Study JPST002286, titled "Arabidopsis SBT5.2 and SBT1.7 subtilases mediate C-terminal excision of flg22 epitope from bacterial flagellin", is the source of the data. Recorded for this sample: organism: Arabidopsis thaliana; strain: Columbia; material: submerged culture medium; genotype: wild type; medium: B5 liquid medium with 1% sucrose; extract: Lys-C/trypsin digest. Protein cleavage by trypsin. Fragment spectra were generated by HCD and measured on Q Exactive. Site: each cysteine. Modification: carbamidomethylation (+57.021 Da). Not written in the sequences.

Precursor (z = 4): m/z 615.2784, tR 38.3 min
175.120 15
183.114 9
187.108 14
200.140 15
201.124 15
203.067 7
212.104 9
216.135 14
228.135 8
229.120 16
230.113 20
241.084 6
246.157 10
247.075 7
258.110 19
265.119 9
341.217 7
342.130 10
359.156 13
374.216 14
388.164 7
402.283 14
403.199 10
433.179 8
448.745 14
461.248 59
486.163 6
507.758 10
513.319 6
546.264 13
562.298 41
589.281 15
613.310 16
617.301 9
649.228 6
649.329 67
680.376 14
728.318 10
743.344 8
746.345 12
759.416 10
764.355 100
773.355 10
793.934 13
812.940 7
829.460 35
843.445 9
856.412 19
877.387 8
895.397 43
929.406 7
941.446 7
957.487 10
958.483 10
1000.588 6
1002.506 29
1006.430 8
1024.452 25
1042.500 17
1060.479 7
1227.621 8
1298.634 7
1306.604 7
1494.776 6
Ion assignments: 175.120 [y1+], 246.157 [y2+], 374.216 [y3+], 461.248 [y4+], 562.298 [y5+], 649.329 [y6+], 764.355 [y7+], 895.397 [y8+], 229.120 [b2+], 856.412 [b8+], 1042.500 [b9+], 1306.604 [b11+], 746.345 [y7-H2O+], 877.387 [y8-H2O+], 1006.430 [y9-H2O+], 773.355 [b13-H2O++], 201.124 [a2+], 203.067 [DS internal], 212.104 [PN internal], 216.135 [SK internal], 230.113 [TQ internal], 247.075 [MD internal], 258.110 [QE internal], 265.119 [YT internal], 359.156 [TQE internal], 388.164 [SNW internal]
Proposed sequence: IDSKPNSNWYTQEMDSTSQAR, 99%
Formula: C102H156N30O39S; Error: -0.9 ppm; Share of listed intensity explained: 57%; Cleavages seen: 12 of 20; Source protein: Xyloglucan endotransglucosylase/hydrolase protein 24 (XTH24, P24806); Residues: 217-237; Measured neutral mass: 2457.084 Da